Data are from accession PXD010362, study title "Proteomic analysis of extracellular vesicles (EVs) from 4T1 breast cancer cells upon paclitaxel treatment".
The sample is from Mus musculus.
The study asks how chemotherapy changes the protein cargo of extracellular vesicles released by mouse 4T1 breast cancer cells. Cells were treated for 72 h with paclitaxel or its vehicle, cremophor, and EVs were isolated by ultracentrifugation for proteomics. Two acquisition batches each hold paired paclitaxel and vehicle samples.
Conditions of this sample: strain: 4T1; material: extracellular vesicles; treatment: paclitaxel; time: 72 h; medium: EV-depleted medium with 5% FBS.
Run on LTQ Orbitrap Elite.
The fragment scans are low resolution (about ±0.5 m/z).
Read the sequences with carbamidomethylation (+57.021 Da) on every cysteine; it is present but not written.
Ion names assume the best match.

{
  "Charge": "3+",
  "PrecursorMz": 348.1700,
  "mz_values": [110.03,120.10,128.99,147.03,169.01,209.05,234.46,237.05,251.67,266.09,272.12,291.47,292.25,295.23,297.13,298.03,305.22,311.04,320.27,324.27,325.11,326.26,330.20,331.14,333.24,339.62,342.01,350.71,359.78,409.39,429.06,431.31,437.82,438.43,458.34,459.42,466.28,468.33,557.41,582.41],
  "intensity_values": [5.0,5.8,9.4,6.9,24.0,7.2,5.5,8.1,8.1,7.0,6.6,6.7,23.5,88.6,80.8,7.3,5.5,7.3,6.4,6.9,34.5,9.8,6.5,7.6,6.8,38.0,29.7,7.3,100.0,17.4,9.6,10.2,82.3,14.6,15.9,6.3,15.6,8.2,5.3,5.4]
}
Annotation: [(147.03, "y1"), (431.31, "y3"), (251.67, "y4^2"), (295.23, "y5^2"), (359.78, "y6^2"), (409.39, "y7^2"), (437.82, "y8^2"), (292.25, "y8^3"), (466.28, "y9^2"), (169.01, "b2"), (325.11, "b4"), (128.99, "y1-H2O"), (266.09, "y2-H2O"), (110.03, "immonium H"), (120.10, "immonium F")]
Peptide matches: {"[Dehydrated]-EGGVESAFHK": 0.99}
Formula: C46H67N13O15
Precursor mass error: +0.2 ppm
Share of listed intensity explained: 58%
Backbone bonds with an ion: 8 of 9
Protein: Macrophage-capping protein (Capg, P24452)
Position in protein: 119-128
Organism: Mus musculus
Observed mass: 1041.488 Da
Order taken from the database: F8-H9